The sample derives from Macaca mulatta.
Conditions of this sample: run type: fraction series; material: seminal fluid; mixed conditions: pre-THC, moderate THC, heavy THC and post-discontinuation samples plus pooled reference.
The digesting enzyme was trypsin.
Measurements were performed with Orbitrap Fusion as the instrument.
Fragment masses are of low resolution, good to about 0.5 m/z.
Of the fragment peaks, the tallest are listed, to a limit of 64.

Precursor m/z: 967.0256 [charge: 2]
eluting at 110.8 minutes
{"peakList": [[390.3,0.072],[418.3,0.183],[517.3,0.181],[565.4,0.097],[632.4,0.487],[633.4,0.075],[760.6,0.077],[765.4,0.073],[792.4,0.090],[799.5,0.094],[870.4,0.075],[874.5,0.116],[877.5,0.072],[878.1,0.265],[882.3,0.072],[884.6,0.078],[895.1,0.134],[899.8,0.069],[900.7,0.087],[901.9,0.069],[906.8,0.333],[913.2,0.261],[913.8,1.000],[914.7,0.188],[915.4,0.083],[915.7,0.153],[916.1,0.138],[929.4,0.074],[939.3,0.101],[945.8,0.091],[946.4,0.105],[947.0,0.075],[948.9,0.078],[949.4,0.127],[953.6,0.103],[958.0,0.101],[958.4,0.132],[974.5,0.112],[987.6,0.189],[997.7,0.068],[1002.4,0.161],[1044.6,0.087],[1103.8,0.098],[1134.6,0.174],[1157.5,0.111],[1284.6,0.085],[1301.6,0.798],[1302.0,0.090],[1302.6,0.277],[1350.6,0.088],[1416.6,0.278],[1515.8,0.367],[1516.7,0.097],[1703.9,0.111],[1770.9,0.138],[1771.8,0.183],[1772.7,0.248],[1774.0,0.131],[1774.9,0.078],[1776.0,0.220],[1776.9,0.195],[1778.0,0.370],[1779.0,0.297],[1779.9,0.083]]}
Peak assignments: {"a1": 390.3, "b1": 418.3, "b2": 517.3, "y4": 565.4, "b3": 632.4, "b3 M+1": 633.4, "b4": 760.6, "y6": 799.5, "b5": 874.5, "y7-NH3": 929.4, "y7": 946.4, "parent-H2O++": 958.0, "b6": 987.6, "b7": 1134.6, "y10-NH3": 1284.6, "y10": 1301.6, "b9-H2O": 1350.6, "y11": 1416.6, "y12": 1515.8, "y12 M+1": 1516.7}
Peptide candidates:
- [TMTpro]-LVDQNIFSFYLNR [0.99]
Modifications: a TMTpro tag on the N-terminus
Monoisotopic mass: 1932.0430 Da
Explained intensity: 35%
Backbone bonds with an ion: 8 of 12
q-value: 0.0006
Observed mass: 1932.037 Da
Residues whose order the peaks leave open: S8-F9, Y10-R13